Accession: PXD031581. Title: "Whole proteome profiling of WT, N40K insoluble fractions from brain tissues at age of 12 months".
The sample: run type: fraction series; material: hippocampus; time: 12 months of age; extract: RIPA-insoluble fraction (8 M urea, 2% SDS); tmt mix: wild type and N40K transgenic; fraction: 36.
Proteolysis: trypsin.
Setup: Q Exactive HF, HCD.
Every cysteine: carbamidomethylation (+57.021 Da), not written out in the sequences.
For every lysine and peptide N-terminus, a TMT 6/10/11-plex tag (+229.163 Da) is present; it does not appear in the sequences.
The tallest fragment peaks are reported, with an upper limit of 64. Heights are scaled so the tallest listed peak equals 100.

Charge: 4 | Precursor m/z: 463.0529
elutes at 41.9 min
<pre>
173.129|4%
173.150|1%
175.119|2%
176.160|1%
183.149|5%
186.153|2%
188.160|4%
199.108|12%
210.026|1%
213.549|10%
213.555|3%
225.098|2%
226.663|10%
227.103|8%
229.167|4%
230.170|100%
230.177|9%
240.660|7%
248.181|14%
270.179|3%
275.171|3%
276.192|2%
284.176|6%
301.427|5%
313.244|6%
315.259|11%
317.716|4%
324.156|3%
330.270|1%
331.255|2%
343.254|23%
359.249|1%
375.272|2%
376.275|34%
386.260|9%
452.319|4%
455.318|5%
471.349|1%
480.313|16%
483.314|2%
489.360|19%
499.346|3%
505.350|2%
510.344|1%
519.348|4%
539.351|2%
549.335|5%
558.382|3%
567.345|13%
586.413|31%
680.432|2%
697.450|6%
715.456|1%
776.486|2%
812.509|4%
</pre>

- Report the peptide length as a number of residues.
  It has 10 residues.

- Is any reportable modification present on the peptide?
  No modification to report.

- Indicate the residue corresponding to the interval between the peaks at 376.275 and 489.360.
  The gap equals 113.085 and corresponds to leucine or isoleucine (L/I), which has a residue mass of 113.084.

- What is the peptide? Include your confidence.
  LHSLKPEPLK
Confidence in the match: 99%

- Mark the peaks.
  199.11: int. PE-CO; 225.10: int. HS; 227.10: int. PE; 230.17: whole tag; 240.66: b2++; 275.17: b3-H2O++; 284.18: b3++; 315.26: a1; 324.16: int. PEP; 343.25: b1; 359.25: y1-NH3; 376.28: y1; 452.32: a2; 455.32: int. KP; 471.35: y2-H2O; 480.31: b2; 489.36: y2; 510.34: b5-H2O++; 519.35: b5++; 539.35: a3; 549.34: b3-H2O; 558.38: int. SLK; 567.35: b3; 586.41: y3; 680.43: b4; 697.45: y4-H2O; 715.46: y4; 812.51: y5

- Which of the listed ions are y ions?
  y1, y2, y3, y4 and y5.

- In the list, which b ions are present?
  b1, b2, b3, b4 and b5.